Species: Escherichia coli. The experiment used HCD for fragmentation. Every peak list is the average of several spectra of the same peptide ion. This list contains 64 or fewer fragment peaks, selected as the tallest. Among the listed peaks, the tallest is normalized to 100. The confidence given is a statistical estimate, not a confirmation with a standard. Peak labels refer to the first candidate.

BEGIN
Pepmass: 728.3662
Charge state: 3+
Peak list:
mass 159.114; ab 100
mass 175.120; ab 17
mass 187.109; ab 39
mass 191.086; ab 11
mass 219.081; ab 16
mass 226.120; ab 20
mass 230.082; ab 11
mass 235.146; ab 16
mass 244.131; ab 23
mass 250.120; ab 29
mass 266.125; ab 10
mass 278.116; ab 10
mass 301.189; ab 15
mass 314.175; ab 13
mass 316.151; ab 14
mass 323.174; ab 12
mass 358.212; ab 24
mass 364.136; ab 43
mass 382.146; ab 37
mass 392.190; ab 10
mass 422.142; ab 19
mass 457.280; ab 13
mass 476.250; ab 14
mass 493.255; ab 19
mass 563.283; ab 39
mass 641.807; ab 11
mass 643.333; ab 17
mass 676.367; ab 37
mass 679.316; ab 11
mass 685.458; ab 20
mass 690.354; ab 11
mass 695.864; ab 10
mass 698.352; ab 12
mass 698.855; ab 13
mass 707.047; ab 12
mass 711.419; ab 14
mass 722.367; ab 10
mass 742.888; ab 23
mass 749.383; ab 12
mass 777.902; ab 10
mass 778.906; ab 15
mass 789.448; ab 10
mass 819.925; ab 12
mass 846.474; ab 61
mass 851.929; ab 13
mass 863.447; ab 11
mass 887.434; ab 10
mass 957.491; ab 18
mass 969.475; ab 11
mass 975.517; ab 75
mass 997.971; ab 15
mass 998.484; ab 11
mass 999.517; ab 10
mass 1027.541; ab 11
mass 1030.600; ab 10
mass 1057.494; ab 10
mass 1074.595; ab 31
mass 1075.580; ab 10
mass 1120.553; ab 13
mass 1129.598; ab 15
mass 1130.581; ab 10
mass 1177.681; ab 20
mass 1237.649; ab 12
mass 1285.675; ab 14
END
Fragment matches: y1 +R = 175.120 | y4 +GFN = 493.255 | y6 +AN[+0.9840] = 679.316 | y10 = 1120.553 | prec-H2O^3 = 722.367
Candidates: {"KAAIDN[+0.9840]AIHQAQELAN[+0.9840]GFNR": 0.60}